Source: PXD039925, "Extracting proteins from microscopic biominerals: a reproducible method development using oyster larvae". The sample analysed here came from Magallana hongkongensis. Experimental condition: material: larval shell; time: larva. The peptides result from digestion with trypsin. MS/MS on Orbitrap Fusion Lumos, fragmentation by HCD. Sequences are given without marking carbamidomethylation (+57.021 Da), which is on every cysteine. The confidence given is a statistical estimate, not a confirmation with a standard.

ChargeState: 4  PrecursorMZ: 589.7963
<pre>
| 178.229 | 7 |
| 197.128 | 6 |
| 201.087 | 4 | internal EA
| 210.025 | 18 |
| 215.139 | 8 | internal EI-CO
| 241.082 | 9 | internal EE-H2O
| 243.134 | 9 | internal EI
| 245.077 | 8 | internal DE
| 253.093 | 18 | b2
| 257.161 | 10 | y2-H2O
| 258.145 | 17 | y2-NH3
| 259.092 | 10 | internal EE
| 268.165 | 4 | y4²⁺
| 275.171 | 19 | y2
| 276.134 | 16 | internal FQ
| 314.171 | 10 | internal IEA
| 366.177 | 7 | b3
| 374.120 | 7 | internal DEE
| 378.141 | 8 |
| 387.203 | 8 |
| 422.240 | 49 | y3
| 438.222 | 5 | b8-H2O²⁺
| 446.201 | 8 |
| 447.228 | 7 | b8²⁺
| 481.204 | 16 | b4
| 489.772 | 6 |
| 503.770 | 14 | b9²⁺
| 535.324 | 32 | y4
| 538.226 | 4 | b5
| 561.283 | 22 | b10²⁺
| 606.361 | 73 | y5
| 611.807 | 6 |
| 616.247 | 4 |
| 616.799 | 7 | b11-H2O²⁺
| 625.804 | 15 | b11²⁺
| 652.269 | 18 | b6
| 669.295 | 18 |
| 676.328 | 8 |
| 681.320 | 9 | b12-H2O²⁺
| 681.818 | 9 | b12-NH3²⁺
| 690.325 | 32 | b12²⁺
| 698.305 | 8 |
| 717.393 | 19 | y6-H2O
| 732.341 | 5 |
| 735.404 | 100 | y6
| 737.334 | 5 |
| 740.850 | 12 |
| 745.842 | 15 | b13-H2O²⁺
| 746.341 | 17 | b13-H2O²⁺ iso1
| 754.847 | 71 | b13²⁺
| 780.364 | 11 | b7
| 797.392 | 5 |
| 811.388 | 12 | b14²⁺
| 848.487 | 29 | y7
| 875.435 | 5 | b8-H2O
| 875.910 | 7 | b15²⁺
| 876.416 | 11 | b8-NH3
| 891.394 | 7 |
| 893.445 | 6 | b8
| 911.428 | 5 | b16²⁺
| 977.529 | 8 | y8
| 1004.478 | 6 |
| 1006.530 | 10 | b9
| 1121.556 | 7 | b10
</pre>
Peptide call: HDLDGNKLLDEEEIEALFQK
Confidence in the match: very strong, 99%
Could also be: -
Modifications: none
Monoisotopic mass: 2355.1594 Da
Mass error: -1.4 ppm
Backbone bonds with an ion: 17 of 19
Neutral mass: 2355.156 Da
Order not fixed by the main ion series: H1-D2, Q19-K20